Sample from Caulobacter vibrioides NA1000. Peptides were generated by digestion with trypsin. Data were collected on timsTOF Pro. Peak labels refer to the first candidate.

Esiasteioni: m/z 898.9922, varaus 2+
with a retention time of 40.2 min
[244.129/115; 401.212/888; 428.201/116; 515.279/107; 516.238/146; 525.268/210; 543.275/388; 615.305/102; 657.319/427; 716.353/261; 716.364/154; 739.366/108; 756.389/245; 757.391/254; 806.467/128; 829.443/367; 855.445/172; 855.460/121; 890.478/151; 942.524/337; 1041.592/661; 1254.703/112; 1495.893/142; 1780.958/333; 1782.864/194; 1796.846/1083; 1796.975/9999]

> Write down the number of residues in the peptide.
The peptide is 16 residues long.

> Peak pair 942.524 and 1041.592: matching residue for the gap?
Between the peaks lies a gap of 99.068, matching valine (V), for which the residue mass is 99.068.

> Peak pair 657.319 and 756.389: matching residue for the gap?
The gap amounts to 99.070; the matching residue is valine (V) at residue mass 99.068.

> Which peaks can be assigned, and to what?
y3 at 401.21 | y4 at 516.24 | y5 at 615.31 | y6 at 716.35 | y7 at 829.44 | y8 at 942.52 | y9 at 1041.59 | y11 at 1254.70 | y13 at 1495.89 | b5 at 543.28 | b6 at 657.32 | b7 at 756.39 | b8 at 855.46 | b5-H2O at 525.27 | b7-NH3 at 739.37 | a5 at 515.28 | precursor-NH3^2+ at 890.48 | precursor at 1796.98

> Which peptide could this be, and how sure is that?
DADKLNVVLITVDPER, 99%